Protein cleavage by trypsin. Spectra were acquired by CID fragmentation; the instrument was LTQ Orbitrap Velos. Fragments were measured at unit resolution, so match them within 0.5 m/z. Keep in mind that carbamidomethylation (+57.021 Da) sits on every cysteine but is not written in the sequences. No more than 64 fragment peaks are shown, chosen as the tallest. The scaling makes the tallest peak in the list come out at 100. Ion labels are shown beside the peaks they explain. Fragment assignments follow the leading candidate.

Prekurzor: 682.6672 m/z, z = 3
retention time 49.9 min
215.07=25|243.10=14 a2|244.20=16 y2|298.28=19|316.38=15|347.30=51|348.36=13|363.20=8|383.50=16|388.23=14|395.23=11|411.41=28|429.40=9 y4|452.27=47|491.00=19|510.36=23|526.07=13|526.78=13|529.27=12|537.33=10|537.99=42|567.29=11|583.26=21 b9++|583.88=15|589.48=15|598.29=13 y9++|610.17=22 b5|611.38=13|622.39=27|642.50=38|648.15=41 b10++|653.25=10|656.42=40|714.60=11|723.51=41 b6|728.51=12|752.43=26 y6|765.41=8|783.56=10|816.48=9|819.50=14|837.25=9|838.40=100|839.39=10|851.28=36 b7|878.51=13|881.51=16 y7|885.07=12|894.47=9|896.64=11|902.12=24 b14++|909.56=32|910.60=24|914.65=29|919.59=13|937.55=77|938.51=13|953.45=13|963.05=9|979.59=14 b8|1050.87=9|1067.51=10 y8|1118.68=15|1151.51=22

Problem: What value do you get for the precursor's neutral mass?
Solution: By the relation M = (m/z − 1.00728) × 3, M is 2044.980 Da.

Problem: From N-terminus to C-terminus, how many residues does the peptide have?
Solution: The peptide has 16 residues.

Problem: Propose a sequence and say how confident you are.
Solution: RNPELLQQWEYCGQPK
Probability correct: 99%

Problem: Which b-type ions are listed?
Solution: b5, b6, b7, b8, b9, b10 and b14.

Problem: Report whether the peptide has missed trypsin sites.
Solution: Missed cleavage count: 1; located after R1.